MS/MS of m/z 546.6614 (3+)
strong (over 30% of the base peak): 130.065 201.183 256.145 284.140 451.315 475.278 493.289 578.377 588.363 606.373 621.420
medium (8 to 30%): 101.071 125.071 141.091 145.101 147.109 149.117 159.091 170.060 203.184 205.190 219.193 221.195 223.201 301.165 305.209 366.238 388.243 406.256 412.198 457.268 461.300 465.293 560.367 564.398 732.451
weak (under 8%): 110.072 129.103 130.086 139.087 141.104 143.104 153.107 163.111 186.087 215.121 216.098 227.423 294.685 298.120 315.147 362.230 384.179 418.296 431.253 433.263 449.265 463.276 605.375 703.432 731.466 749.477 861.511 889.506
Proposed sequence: [iTRAQ8plex]-TSLPWQGLK[iTRAQ8plex], confident
Calculated monoisotopic mass: 1636.9762 Da; Precursor mass error: -8.4 ppm; Cleavages seen: 7 of 8; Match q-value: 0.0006; Measured neutral mass: 1636.962 Da; Order not shown by the fragments: P4-W5
Fragment matches:
* 101.071 = imm(Q)
* 159.091 = imm(W)
* 186.087 = int QG
* 256.145 = int PW-CO
* 284.140 = int PW
* 305.209 = tag ion
* 406.256 = b1
* 412.198 = int PWQ
* 451.315 = y1
* 465.293 = a2
* 475.278 = b2-H2O
* 493.289 = b2
* 564.398 = y2
* 578.377 = a3
* 588.363 = b3-H2O
* 606.373 = b3
* 621.420 = y3
* 731.466 = y4-H2O
* 732.451 = y4-NH3
* 749.477 = y4
* 861.511 = a5
* 889.506 = b5

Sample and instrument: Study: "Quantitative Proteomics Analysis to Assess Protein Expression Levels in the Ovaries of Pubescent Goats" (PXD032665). Derived from Capra hircus. Experimental condition: strain: Anhui white goat; material: ovary; itraq mix: prepubertal and pubertal ovaries. The digesting enzyme was trypsin. Acquisition was done on Q Exactive HF.